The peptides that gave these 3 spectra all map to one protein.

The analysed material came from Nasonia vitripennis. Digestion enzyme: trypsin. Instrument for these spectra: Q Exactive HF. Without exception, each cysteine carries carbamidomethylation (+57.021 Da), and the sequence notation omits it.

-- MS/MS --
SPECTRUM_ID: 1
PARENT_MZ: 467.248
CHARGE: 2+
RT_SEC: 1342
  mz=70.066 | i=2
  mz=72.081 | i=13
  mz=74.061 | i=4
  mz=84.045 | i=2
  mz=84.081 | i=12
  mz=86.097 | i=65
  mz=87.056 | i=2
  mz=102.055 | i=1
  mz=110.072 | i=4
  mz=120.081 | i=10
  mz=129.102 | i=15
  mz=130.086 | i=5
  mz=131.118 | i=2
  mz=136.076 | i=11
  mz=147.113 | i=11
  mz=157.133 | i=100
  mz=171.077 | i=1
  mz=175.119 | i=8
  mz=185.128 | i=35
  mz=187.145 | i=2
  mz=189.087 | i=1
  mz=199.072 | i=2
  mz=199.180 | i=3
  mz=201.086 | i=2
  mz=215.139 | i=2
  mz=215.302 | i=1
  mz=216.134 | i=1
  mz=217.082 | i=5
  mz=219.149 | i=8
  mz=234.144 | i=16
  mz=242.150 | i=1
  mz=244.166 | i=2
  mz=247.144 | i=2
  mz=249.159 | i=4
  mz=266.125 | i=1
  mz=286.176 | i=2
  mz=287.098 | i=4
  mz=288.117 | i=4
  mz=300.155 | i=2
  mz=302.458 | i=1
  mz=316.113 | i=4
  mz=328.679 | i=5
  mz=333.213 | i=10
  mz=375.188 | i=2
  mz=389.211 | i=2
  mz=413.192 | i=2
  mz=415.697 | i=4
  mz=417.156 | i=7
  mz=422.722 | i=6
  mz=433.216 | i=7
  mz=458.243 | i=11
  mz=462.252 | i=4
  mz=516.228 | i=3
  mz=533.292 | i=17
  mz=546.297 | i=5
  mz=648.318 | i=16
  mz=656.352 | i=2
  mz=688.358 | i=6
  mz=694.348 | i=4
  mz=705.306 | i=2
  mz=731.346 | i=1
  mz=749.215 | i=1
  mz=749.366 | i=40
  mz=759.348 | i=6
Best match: ALTDAEVSK, probability 0.99
Ion assignments:
72.081: Imm-V
74.061: Imm-T
84.045: Imm-E-H2O
84.081: Imm-K-NH3
86.097: Imm-L/I
102.055: Imm-E
129.102: y1-H2O+
130.086: y1-NH3+
147.113: y1+
157.133: a2+
185.128: b2+
187.145: int(LT-CO)
189.087: int(TD-CO)
199.072: int(TD-H2O)
201.086: int(AE)
215.139: int(LT)
216.134: y2-H2O+
217.082: int(TD)
234.144: y2+
286.176: b3+
288.117: int(TDA)
300.155: int(AEV)
316.113: int(DAE)
333.213: y3+
375.188: y7++
422.722: y8-H2O++
458.243: p-H2O++
462.252: y4+
533.292: y5+
648.318: y6+
749.366: y7+

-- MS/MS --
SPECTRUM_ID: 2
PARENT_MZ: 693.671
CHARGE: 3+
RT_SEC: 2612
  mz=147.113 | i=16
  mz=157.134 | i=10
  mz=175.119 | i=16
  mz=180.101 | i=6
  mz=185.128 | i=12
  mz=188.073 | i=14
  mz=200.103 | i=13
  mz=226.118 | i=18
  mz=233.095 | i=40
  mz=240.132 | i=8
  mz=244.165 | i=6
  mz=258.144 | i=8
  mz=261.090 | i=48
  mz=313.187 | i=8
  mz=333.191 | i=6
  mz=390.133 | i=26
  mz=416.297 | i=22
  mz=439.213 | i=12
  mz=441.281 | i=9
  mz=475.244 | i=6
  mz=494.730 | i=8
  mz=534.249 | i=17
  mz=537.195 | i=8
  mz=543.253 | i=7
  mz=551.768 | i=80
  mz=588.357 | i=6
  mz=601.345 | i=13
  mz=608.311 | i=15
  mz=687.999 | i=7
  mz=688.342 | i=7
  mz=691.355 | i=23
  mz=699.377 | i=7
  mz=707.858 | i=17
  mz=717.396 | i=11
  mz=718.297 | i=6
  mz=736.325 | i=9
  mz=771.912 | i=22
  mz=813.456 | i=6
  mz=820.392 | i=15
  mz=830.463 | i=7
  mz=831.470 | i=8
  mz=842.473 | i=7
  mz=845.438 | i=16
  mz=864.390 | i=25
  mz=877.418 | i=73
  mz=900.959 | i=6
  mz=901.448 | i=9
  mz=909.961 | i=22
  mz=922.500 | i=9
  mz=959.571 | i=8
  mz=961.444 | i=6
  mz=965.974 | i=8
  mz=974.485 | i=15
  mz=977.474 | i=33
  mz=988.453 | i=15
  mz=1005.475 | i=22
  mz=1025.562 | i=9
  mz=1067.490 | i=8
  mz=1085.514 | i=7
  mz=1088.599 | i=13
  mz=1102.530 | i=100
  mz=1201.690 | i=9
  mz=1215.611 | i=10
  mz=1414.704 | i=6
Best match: MEEFKAQLPQGECDKLR, probability 0.99
Ion assignments:
175.119: y1+
200.103: int(AQ)
226.118: int(PQ)
233.095: a2+
261.090: b2+
313.187: int(AQL)
390.133: b3+
416.297: y3+
439.213: y7++
441.281: int(KAQL)
494.730: y8-NH3++
537.195: b4+
543.253: y9-NH3++
551.768: y9++
608.311: y10++
687.999: p-NH3+++
691.355: y5+
707.858: y12++
736.325: b6+
771.912: y13++
820.392: y6+
845.438: y14++
864.390: b7+
877.418: y7+
900.959: y15-H2O++
901.448: y15-NH3++
909.961: y15++
965.974: y16-NH3++
974.485: y16++
977.474: b8+
988.453: y8-NH3+
1005.475: y8+
1102.530: y9+
1215.611: y10+
1414.704: y12+

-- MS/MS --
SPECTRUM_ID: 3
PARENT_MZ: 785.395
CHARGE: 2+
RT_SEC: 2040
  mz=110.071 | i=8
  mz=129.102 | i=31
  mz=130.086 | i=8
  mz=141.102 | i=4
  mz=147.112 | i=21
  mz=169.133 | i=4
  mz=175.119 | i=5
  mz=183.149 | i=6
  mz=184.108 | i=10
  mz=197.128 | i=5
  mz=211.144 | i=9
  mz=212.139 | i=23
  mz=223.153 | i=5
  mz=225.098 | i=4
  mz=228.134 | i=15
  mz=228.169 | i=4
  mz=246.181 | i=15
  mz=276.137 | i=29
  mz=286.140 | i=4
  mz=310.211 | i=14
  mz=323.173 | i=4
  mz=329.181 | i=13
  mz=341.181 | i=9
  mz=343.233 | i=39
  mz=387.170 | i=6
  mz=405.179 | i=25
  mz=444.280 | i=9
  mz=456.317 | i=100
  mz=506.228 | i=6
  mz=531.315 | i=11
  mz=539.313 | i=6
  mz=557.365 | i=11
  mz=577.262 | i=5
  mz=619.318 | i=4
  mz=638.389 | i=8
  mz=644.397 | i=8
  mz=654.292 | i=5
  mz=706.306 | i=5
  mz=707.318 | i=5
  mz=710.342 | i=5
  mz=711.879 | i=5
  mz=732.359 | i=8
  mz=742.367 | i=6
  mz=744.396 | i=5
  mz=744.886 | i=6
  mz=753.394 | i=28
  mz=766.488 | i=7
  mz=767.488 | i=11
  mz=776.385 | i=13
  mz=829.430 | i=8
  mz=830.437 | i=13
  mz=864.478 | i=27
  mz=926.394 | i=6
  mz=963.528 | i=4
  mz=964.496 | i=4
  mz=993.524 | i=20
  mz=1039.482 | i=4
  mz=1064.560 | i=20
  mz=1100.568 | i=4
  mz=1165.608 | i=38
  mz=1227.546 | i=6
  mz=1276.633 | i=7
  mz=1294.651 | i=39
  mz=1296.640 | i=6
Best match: M(ox)KETAEGYLSTPVK, probability 0.99
Ion assignments:
129.102: y1-H2O+
130.086: y1-NH3+
147.112: y1+
169.133: int(PV-CO)
197.128: int(PV)
212.139: b2-CH4SO+
228.169: y2-H2O+
246.181: y2+
276.137: b2+
286.140: int(STP)
341.181: b3-CH4SO+
343.233: y3+
387.170: b3-H2O+
405.179: b3+
444.280: y4+
506.228: b4+
531.315: y5+
577.262: b5+
644.397: y6+
654.292: b12-NH3++
706.306: b6+
711.879: y13++
753.394: p-CH4SO++
776.385: p-H2O++
864.478: y8+
926.394: b8+
993.524: y9+
1039.482: b9+
1064.560: y10+
1165.608: y11+
1227.546: b11+
1276.633: y12-H2O+
1294.651: y12+

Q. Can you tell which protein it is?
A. Heat shock 70 kDa protein cognate 5 (A0A7M7LL53).

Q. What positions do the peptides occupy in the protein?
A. MKETAEGYLSTPVK (179-192), ALTDAEVSK (374-382), MEEFKAQLPQGECDKLR (601-617).

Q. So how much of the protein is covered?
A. 6% of the protein: 40 of 687 residues.